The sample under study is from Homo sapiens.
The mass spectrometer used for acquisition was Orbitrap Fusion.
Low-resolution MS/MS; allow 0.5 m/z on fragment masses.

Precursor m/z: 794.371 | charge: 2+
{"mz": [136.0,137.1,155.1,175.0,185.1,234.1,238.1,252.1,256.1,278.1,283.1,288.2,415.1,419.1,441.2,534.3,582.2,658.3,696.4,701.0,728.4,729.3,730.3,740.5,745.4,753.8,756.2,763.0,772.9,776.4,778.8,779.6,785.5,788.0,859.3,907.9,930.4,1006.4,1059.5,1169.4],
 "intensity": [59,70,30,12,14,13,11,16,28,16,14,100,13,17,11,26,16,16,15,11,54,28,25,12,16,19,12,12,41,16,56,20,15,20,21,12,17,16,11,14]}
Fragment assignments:
137.1 → y1-H2O+
136.0 → imm. Y
155.1 → y1+
256.1 → y2+
729.3 → b6+
859.3 → y6+
930.4 → y7+
419.1 → y3+
1006.4 → b8+
582.2 → y4+
252.1 → b2+
658.3 → b5+
696.4 → y5+
785.5 → precursor-H2O++
1169.4 → b9+
415.1 → b3+
234.1 → b2-H2O+
1059.5 → y8+
238.1 → y2-H2O+
Leading candidate: K(+8.01)DYNEAYNYYTK(+8.01)
Match confidence: 99%
Formula: C60[13C]12H98N12[15N]4O24 | Intensity explained: 45% | Protein match: DnaJ homolog subfamily C member 7 (DNAJC7, Q99615) | Protein positions: 42-53 | Organism: Homo sapiens